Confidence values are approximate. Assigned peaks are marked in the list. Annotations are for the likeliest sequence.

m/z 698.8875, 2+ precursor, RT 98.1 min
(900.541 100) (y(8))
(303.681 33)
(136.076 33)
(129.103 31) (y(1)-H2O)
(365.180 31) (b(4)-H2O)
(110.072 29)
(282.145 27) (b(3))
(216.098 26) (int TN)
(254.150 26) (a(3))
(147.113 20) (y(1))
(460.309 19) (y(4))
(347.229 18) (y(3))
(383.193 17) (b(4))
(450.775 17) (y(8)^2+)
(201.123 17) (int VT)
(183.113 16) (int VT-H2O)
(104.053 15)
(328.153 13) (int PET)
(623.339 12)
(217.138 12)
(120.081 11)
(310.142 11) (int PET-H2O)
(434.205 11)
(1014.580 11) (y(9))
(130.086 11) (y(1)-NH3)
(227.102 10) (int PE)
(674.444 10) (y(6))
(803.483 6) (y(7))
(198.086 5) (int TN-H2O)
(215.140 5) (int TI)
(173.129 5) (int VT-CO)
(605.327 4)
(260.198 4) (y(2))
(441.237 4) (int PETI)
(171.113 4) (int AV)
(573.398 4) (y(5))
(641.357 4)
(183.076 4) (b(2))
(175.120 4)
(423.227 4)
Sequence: (pyro)-QAVTNPETILSIK
Reliability: 0.99
Modified residues: cyclisation to pyroglutamate on the N-terminus | Formula: C62H105N15O21 | Calculated mass: 1395.7609 Da | Mass error: -0.4 ppm | Share of listed intensity explained: 73% | Cleavages seen: 11 of 12 | Protein: Chaperone protein DnaK (dnaK, O06942) | Location: 56-68 | Observed mass: 1395.760 Da | Residues the ladder does not order: Q1-A2

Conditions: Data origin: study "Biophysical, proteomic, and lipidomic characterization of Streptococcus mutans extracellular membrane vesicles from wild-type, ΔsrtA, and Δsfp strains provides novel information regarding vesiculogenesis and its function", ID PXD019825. The biological material was derived from Streptococcus mutans serotype C. The sample: material: cytoplasmic membrane; medium: Terleckyj defined medium; genotype: wild type. The peptides result from digestion with trypsin. The instrument was Q Exactive HF.